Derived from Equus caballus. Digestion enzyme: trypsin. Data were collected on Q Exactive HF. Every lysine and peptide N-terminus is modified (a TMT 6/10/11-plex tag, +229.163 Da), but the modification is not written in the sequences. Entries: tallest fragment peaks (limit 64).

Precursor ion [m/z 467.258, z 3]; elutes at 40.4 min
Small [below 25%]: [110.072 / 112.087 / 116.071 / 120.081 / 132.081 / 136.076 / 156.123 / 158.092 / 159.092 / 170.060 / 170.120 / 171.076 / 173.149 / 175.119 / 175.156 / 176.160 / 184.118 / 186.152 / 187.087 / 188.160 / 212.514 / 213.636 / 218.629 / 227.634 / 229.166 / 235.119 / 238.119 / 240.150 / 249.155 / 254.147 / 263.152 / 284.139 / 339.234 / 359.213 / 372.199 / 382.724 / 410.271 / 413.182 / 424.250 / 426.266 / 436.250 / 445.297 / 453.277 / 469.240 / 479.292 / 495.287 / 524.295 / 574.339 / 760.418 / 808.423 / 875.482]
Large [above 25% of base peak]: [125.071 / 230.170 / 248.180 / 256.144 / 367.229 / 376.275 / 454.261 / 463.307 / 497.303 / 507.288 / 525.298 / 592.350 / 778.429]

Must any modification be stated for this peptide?
Modifications to report: none.

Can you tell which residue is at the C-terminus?
K = lysine.

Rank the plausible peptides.
- HSAPWESK, 99%

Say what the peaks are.
376.275: y1 +K | 463.307: y2 +S | 592.350: y3 +E | 778.429: y4 +W | 875.482: y5 +P | 367.229: b1 +H | 184.118: b1^2 | 454.261: b2 +S | 227.634: b2^2 | 525.298: b3 +A | 263.152: b3^2 | 808.423: b5 +PW | 469.240: b6^2 +E | 445.297: y2-18 | 574.339: y3-18 | 760.418: y4-18 | 436.250: b2-18 | 218.629: b2-18^2 | 507.288: b3-18 | 254.147: b3-18^2 | 339.234: a1 | 426.266: a2 | 497.303: a3 | 256.144: int(PW-28) | 284.139: int(PW) | 413.182: int(PWE) | 110.072: Imm-H | 159.092: Imm-W | 230.170: cleaved tag

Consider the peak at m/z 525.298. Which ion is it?
m/z 525.298 is labelled b3, which refers to the first 3 residues (HSA), charge 1+.